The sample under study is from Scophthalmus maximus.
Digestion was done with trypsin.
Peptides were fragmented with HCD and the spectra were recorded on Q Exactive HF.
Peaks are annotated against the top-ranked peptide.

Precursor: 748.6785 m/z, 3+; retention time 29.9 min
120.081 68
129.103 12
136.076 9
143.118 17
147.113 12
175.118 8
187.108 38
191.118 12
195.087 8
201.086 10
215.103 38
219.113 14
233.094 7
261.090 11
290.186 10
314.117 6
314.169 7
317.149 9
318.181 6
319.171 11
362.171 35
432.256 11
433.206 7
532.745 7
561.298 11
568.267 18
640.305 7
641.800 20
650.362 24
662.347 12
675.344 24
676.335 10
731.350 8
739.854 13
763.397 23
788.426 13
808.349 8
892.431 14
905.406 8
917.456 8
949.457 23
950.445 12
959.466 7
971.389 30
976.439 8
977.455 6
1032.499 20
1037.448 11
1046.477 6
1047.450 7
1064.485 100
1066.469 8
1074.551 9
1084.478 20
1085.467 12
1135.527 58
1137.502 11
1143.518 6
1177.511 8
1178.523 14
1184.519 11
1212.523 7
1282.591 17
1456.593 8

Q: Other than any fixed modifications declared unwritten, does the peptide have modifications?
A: Yes. Modification entry: cyclisation to pyroglutamate on the N-terminus.

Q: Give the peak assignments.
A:
147.11  y1+ +K
561.30  y5+
675.34  y6+ +N
788.43  y7+ +I
917.46  y8+ +E
1032.50  y9+ +D
314.12  b3+ +(-17.03)-QAM
971.39  b8+
1084.48  b9+ +L
1212.52  b10+ +Q
1456.59  b12+ +DE
129.10  y1-H2O+
1143.52  y10-NH3+
1066.47  b9-H2O+

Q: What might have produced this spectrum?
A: (-17.03)-QAMQERDELQDEINNQATK, very strong, 99%

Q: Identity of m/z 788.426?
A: The annotation at m/z 788.426 is y7+, which stands for the last 7 residues (INNQATK), charge 1+.

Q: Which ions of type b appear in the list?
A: b3, b8, b9, b10 and b12.

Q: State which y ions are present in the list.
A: y1, y5, y6, y7, y8 and y9.

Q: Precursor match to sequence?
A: Taking 748.6781 as the calculated m/z, the error equals +0.5 ppm.